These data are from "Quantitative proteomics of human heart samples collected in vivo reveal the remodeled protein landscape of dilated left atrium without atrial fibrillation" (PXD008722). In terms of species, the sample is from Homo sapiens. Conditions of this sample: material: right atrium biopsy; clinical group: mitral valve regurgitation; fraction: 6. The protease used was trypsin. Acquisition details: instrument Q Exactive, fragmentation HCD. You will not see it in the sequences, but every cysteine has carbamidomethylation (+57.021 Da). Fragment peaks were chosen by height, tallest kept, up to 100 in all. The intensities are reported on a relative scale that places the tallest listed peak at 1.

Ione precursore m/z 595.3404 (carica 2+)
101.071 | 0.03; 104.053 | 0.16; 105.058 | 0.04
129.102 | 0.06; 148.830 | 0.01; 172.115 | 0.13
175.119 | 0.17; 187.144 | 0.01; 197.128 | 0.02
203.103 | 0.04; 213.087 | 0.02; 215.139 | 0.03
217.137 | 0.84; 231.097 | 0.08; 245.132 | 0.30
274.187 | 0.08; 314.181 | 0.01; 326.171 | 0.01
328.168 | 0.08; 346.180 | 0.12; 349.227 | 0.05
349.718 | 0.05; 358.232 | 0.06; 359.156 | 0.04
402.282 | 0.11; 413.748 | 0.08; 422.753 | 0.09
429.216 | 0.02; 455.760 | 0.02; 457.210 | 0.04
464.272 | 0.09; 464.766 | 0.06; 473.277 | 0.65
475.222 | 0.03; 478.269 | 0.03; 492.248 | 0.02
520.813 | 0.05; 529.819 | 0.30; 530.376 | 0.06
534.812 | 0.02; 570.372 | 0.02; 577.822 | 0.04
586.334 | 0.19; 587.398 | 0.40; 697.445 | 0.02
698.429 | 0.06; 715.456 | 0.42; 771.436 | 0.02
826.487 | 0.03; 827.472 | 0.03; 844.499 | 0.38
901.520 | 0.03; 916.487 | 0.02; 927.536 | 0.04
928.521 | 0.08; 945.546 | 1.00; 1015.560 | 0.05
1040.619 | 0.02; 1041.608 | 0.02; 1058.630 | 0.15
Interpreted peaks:
| m/z | ion |
|---|---|
| 175.119 | y1 +R |
| 274.187 | y2 +V |
| 402.282 | y3 +K |
| 530.376 | y4 +K |
| 587.398 | y5 +G |
| 715.456 | y6 +Q |
| 358.232 | y6^2 |
| 844.499 | y7 +E |
| 422.753 | y7^2 |
| 945.546 | y8 +T |
| 473.277 | y8^2 |
| 1058.630 | y9 +L |
| 529.819 | y9^2 |
| 245.132 | b2 +ML |
| 346.180 | b3 +T |
| 475.222 | b4 +E |
| 916.487 | b8 |
| 1015.560 | b9 +V |
| 570.372 | y5-NH3 |
| 698.429 | y6-NH3 |
| 349.718 | y6-NH3^2 |
| 826.487 | y7-H2O |
| 827.472 | y7-NH3 |
| 413.748 | y7-H2O^2 |
| 927.536 | y8-H2O |
| 928.521 | y8-NH3 |
| 464.272 | y8-H2O^2 |
| 464.766 | y8-NH3^2 |
| 1040.619 | y9-H2O |
| 1041.608 | y9-NH3 |
| 520.813 | y9-H2O^2 |
| 328.168 | b3-H2O |
| 457.210 | b4-H2O |
| 217.137 | a2 |
| 586.334 | precursor-H2O^2 |
| 187.144 | LT-CO internal |
| 197.128 | LT-H2O internal |
| 203.103 | TE-CO internal |
| 213.087 | TE-H2O internal |
| 215.139 | LT internal |
| 231.097 | TE internal |
| 314.181 | QGK internal |
| 359.156 | TEQ internal |
| 101.071 | immonium Q |
| 104.053 | immonium M |
Best hit: MLTEQGKKVR
Confidence: 0.99
Mods: none
Chemical formula: C50H92N16O15S
Precursor mass error: +1.2 ppm
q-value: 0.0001
Protein: NAD(P) transhydrogenase, mitochondrial (NNT, Q13423)
Residues: 950-959
Protein's organism: Homo sapiens
Precursor neutral mass: 1188.666 Da